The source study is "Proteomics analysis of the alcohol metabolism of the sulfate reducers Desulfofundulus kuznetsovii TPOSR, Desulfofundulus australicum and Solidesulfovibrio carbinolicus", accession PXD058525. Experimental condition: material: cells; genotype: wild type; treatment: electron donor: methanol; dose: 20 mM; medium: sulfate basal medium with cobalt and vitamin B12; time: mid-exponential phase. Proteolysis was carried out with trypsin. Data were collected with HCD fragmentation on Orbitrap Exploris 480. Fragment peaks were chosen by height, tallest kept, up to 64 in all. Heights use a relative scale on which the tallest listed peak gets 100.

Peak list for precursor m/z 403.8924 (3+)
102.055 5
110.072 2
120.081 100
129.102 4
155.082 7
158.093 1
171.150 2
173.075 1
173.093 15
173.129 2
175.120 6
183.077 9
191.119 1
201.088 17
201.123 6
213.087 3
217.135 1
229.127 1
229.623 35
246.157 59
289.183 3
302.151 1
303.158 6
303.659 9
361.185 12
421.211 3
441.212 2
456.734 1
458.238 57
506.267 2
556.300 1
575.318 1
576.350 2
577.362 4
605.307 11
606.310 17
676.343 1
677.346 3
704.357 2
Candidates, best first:
1) VVVAHEDITAR - firm, 99%
PTMs: none | Chemical formula: C52H88N16O17 | Calculated mass: 1208.6513 Da | Precursor error: +3.3 ppm | Explained intensity: 20% | Cleavages seen: 7 of 10 | Source protein: diguanylate cyclase (C3Y92_00810, A0A4P6HH99) | Stretches of unproven order: D7-T9
Explained peaks:
102.055 5 immonium E
110.072 2 immonium H
120.081 100 ?
129.102 4 ?
155.082 7 ?
158.093 1 y1-NH3
171.150 2 a2
173.075 1 ?
173.093 15 ?
173.129 2 ?
175.120 6 y1
183.077 9 ?
191.119 1 ?
201.088 17 ?
201.123 6 ?
213.087 3 ?
217.135 1 ?
229.127 1 ?
229.623 35 ?
246.157 59 y2
289.183 3 ?
302.151 1 ?
303.158 6 ?
303.659 9 ?
361.185 12 ?
421.211 3 y7++
441.212 2 ?
456.734 1 y8++
458.238 57 ?
506.267 2 y9++
556.300 1 ?
575.318 1 y5
576.350 2 ?
577.362 4 ?
605.307 11 ?
606.310 17 ?
676.343 1 ?
677.346 3 ?
704.357 2 y6
Apparently also in the isolation window: EAFPDAR (2+, m/z 403.20): b2 201.09, y3 361.19, y4 458.24, y5 605.31, y6 676.34